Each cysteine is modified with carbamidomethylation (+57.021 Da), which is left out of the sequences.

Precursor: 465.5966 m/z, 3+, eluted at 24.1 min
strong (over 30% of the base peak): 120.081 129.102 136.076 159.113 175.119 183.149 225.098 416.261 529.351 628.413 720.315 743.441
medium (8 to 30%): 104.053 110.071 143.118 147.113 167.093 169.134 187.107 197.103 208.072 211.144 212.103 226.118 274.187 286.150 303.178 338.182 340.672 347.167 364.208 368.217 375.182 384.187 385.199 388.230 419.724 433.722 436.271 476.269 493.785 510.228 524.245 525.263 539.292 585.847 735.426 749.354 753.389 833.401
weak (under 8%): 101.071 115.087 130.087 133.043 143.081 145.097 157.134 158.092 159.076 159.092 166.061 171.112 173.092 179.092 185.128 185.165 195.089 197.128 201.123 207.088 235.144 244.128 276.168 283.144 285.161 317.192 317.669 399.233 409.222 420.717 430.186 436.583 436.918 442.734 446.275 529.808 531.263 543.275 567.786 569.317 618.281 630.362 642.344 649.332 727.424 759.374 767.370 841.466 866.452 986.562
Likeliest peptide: SHLADKDVLLQR
Estimated confidence: almost certain, 99%
Elemental formula: C60H103N19O19
Precursor error: +0.1 ppm
Bonds covered: 11 of 11
Source protein: Proteophosphoglycan PPG1 (BN1205_054455, V4YNX0)
Protein positions: 790-801
Species: Toxoplasma gondii
Observed mass: 1393.768 Da
Order not shown by the fragments: none
Assignments: 101.071 = immonium Q, 110.071 = immonium H, 157.134 = internal LA-CO, 158.092 = y1-NH3, 175.119 = y1, 185.128 = internal LA, 197.103 = a2, 207.088 = b2-H2O, 225.098 = b2, 244.128 = internal DK, 286.150 = y2-NH3, 303.178 = y2, 317.669 = b6-H2O^2+, 338.182 = b3, 375.182 = b7-H2O^2+, 384.187 = b7^2+, 399.233 = y3-NH3, 409.222 = b4, 416.261 = y3, 433.722 = b8^2+, 436.271 = y7^2+, 436.583 = y11^3+, 436.918 = y11^3+ M+1, 493.785 = y8^2+, 524.245 = b5, 529.351 = y4, 585.847 = y10^2+, 628.413 = y5, 743.441 = y6, 749.354 = b7-H2O, 767.370 = b7, 986.562 = y8

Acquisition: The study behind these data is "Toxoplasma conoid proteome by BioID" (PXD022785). Species sampled: Toxoplasma gondii RH. The study sought to identify conoid-associated proteins in Toxoplasma gondii tachyzoites by proximity biotinylation (BioID). Three apical bait proteins (SAS6L, RNG2, MORN3) were fused to the biotin ligase BirA*, and streptavidin-enriched proteins were compared with those from the untagged parental line by label-free spectral counting. The sample: strain: RH Δku80 TATi; material: tachyzoites; treatment: biotin; dose: 150 µM; time: 24 h; medium: ED1 medium in human foreskin fibroblasts; extract: streptavidin pulldown. Digested with trypsin. Instrument | Q Exactive.